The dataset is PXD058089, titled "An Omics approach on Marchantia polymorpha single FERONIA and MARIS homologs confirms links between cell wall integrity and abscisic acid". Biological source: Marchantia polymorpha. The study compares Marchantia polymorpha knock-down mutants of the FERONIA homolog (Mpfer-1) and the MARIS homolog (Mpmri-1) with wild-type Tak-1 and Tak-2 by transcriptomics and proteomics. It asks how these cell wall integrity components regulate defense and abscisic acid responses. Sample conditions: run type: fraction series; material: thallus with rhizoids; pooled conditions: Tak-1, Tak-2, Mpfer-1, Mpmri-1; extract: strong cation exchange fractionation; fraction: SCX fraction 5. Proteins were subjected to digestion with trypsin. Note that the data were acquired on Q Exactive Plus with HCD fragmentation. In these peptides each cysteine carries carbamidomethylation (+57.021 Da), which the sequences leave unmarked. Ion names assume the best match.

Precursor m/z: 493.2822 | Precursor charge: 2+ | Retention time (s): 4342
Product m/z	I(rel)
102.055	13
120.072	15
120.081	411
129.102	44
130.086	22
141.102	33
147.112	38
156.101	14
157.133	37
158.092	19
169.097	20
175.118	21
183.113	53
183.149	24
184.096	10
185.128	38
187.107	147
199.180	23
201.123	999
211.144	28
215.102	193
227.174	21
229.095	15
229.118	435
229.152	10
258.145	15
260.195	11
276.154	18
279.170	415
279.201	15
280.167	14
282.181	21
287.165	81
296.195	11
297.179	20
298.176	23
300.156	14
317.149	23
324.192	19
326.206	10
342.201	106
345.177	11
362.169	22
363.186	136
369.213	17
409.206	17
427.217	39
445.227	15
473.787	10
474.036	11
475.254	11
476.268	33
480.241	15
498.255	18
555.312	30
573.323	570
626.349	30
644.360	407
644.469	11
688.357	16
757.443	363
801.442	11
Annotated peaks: 147.112 y1, 276.154 y2, 363.186 y3, 476.268 y4, 573.323 y5, 287.165 y5^2, 644.360 y6, 757.443 y7, 229.118 b2, 342.201 b3, 129.102 y1-H2O, 130.086 y1-NH3, 258.145 y2-H2O, 345.177 y3-H2O, 555.312 y5-H2O, 626.349 y6-H2O, 324.192 b3-H2O, 201.123 a2, 141.102 internal-AP-CO, 157.133 internal-LA-CO, 169.097 internal-AP, 183.149 internal-PL-CO, 185.128 internal-LA, 199.180 internal-LL-CO, 211.144 internal-PL, 227.174 internal-LL, 280.167 internal-PLS-H2O, 282.181 internal-LAP, 298.176 internal-PLS, 369.213 internal-APLS, 427.217 internal-PLSE, 102.055 imm(E)
Putative IDs:
1. DLLAPLSEK: near certain, 99%
Modified residues: none
Mass error: +0.7 ppm
Intensity explained: 70%
Bond coverage: 7 of 8